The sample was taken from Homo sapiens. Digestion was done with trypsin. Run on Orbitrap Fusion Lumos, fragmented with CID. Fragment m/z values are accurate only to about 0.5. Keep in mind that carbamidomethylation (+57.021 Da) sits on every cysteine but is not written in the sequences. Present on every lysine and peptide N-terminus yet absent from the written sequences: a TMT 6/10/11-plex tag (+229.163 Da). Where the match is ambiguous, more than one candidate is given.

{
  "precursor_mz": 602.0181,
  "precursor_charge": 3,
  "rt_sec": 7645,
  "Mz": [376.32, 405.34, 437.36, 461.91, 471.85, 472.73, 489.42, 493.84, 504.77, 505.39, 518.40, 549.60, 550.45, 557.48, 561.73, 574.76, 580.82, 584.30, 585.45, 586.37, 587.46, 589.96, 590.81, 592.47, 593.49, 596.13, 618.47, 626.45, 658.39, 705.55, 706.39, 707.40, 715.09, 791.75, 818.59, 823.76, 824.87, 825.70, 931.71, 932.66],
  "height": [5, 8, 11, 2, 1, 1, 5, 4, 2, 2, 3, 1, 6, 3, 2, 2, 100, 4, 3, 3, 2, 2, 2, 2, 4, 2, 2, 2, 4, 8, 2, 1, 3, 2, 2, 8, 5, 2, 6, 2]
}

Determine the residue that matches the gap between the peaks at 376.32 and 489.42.
Here the gap is 113.10, a match for leucine or isoleucine (L/I) with its residue mass of 113.08.

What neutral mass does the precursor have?
From (m/z − 1.00728) × 3 we get 1803.032 Da.

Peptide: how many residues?
11 residues long.

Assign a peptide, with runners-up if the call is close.
1. RPQM(+15.99)DLISELK (99%)

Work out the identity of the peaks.
376.32 y1
437.36 b5^2+
489.42 y2
493.84 b6^2+
550.45 b7^2+
593.49 b3-H2O
658.39 b9^2+
705.55 y4
706.39 y4 iso1
715.09 b10^2+
818.59 y5
931.71 y6
932.66 y6 iso1

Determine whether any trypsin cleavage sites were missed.
Missed sites: 0.

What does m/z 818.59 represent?
At m/z 818.59 the ion is y5, which denotes the last 5 residues (ISELK), charge 1+.

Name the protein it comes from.
Formin-like protein 1 (FMNL1, O95466), residues 1037 to 1047.

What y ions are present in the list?
y1, y2, y4, y5 and y6.